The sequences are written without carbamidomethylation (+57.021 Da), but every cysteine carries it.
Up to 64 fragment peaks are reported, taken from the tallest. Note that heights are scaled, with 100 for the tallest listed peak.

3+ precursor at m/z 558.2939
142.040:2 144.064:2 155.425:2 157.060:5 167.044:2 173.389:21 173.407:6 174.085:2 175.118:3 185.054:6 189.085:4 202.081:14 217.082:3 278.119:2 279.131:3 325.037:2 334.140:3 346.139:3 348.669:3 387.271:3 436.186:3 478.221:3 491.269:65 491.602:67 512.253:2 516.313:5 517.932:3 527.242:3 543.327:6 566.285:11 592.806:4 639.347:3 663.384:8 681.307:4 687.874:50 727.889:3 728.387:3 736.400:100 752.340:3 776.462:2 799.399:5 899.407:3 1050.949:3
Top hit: SNPPSREQ[+0.9840]IFQ[+0.9840]VIR
Certainty: strong
Modified residues: deamidation on Q8 and deamidation on Q11
Chemical formula: C73H117N21O24
Theoretical neutral mass: 1671.8580 Da
Precursor mass error: +1.1 ppm
Intensity explained: 75%
Cleavages seen: 8 of 13
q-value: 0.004
Precursor neutral mass: 1671.860 Da
Order not fixed by the main ion series: S1-N2, S5-Q8, V12-I13
Peak annotations:
142.040:2[unassigned] 144.064:2[unassigned] 155.425:2[unassigned] 157.060:5[unassigned] 167.044:2[unassigned] 173.389:21[unassigned] 173.407:6[unassigned] 174.085:2[a2] 175.118:3[y1] 185.054:6[b2-NH3] 189.085:4[unassigned] 202.081:14[b2] 217.082:3[unassigned] 278.119:2[unassigned] 279.131:3[unassigned] 325.037:2[unassigned] 334.140:3[unassigned] 346.139:3[unassigned] 348.669:3[unassigned] 387.271:3[y3] 436.186:3[unassigned] 478.221:3[unassigned] 491.269:65[y12^3+] 491.602:67[y12^3+ 13C] 512.253:2[unassigned] 516.313:5[y4] 517.932:3[unassigned] 527.242:3[unassigned] 543.327:6[unassigned] 566.285:11[unassigned] 592.806:4[unassigned] 639.347:3[y10^2+] 663.384:8[y5] 681.307:4[unassigned] 687.874:50[y11^2+] 727.889:3[y12-NH3^2+] 728.387:3[y12-NH3^2+ 13C] 736.400:100[y12^2+] 752.340:3[unassigned] 776.462:2[y6] 799.399:5[unassigned] 899.407:3[unassigned] 1050.949:3[unassigned]

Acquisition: The origin of the sample is Ferrimicrobium acidiphilum DSM 19497. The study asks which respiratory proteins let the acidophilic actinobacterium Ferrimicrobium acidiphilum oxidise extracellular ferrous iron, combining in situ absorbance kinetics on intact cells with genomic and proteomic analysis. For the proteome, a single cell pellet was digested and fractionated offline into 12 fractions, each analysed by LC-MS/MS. Sample details: run type: fraction series; strain: DSM 19497; material: cells; fraction: basic reverse phase fraction 08. Proteins were proteolysed with trypsin. Fragment spectra were generated by HCD and measured on Orbitrap Fusion.